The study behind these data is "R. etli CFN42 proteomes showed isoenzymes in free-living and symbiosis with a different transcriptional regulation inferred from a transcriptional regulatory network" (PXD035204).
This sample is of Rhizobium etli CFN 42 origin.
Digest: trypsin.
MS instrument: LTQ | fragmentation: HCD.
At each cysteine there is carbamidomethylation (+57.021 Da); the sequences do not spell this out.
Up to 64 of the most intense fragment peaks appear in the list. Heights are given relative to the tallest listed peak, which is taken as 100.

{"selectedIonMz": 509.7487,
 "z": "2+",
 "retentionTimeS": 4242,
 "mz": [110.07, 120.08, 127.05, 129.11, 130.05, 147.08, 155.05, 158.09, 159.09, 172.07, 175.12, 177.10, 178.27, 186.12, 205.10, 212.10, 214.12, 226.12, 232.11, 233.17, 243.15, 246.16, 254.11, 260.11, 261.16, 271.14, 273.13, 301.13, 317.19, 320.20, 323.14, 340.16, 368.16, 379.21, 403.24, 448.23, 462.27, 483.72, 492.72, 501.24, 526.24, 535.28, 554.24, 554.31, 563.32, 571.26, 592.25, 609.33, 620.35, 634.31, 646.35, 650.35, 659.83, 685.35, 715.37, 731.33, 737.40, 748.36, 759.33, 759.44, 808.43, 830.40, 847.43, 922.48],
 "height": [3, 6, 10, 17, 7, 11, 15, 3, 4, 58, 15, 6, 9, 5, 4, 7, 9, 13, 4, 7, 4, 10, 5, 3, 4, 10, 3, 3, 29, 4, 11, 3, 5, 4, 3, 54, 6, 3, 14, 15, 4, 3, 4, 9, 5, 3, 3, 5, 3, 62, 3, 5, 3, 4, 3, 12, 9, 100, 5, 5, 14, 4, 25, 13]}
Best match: GNVNWMAAR [0.99]
Modified residues: none | Calculated monoisotopic mass: 1017.4814 Da | Explained intensity: 64% | Cleavages seen: 7 of 8 | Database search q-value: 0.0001
Ions assigned: [(155.05, "b2-NH3"), (158.09, "y1-NH3"), (159.09, "Imm-W"), (172.07, "b2"), (175.12, "y1"), (186.12, "int(NV-CO)"), (214.12, "int(NV)"), (243.15, "a3"), (246.16, "y2"), (254.11, "b3-NH3"), (271.14, "b3"), (273.13, "int(NW-CO)"), (301.13, "int(NW)"), (317.19, "y3"), (368.16, "b4-NH3"), (448.23, "y4"), (501.24, "p-NH3++"), (554.24, "b5-NH3"), (571.26, "b5"), (634.31, "y5"), (731.33, "y6-NH3"), (748.36, "y6"), (830.40, "y7-NH3"), (847.43, "y7")]